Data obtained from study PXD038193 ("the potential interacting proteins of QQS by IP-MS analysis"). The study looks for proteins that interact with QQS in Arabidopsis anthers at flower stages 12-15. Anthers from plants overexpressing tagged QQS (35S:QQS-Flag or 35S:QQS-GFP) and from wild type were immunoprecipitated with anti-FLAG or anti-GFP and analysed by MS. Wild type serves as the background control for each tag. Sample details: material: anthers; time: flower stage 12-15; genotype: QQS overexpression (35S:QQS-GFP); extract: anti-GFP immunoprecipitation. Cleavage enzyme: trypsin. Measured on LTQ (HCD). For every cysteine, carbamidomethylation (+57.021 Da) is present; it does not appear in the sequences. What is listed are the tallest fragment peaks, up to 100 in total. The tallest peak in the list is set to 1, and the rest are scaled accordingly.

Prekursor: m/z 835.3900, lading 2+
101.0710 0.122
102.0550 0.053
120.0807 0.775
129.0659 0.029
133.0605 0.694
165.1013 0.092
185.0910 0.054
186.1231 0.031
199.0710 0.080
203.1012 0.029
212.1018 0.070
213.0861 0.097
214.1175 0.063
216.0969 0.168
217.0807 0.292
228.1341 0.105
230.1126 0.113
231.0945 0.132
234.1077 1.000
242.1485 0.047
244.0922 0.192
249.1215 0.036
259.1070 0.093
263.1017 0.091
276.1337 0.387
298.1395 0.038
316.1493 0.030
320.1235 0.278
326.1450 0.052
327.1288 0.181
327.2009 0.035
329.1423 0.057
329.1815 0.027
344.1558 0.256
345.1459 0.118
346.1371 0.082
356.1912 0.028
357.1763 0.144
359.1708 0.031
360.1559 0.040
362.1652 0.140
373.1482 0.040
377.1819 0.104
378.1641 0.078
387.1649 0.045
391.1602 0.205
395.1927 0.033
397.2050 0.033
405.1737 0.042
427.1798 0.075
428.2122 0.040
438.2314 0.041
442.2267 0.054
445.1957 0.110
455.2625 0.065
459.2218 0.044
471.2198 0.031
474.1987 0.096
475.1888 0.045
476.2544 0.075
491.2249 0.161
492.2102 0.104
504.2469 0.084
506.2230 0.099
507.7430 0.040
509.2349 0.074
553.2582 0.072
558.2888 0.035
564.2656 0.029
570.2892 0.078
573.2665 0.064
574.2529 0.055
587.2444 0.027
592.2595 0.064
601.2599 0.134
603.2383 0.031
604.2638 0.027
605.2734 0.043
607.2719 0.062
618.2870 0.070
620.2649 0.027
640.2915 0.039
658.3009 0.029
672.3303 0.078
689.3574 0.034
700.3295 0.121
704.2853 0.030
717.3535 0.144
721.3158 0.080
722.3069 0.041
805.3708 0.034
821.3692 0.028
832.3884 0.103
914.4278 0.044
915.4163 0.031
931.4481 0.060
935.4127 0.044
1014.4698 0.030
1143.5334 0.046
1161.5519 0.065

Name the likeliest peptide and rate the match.
* FDGALNVDVTEFQTN (high)

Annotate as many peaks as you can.
101.0710 -> imm(Q), 102.0550 -> imm(E), 120.0807 -> imm(F), 129.0659 -> int. GA, 133.0605 -> y1, 186.1231 -> int. NV-CO, 212.1018 -> int. QT-H2O, 214.1175 -> int. NV, 216.0969 -> y2-H2O, 217.0807 -> y2-NH3, 228.1341 -> int. LN, 230.1126 -> int. QT, 234.1077 -> y2, 242.1485 -> int. GAL, 244.0922 -> int. DGA, 263.1017 -> b2, 276.1337 -> int. FQ, 298.1395 -> int. DVT-H2O, 316.1493 -> int. DVT, 320.1235 -> b3, 327.2009 -> int. LNV, 329.1423 -> int. NVD, 344.1558 -> y3-H2O, 356.1912 -> int. GALN, 357.1763 -> int. DGAL, 359.1708 -> int. FQT-H2O, 360.1559 -> int. TEF-H2O, 362.1652 -> y3, 373.1482 -> b4-H2O, 377.1819 -> int. FQT, 378.1641 -> int. TEF, 387.1649 -> int. EFQ-H2O, 391.1602 -> b4, 405.1737 -> int. EFQ, 428.2122 -> int. NVDV, 442.2267 -> int. LNVD, 445.1957 -> int. DVTE, 491.2249 -> y4-H2O, 492.2102 -> y4-NH3, 504.2469 -> b5, 506.2230 -> int. TEFQ, 509.2349 -> y4, 601.2599 -> b6-NH3, 618.2870 -> b6, 620.2649 -> y5-H2O, 689.3574 -> a7, 700.3295 -> b7-NH3, 717.3535 -> b7, 721.3158 -> y6-H2O, 821.3692 -> y7-NH3, 832.3884 -> b8, 914.4278 -> b9-NH3, 931.4481 -> b9, 935.4127 -> y8-H2O, 1143.5334 -> b11-H2O, 1161.5519 -> b11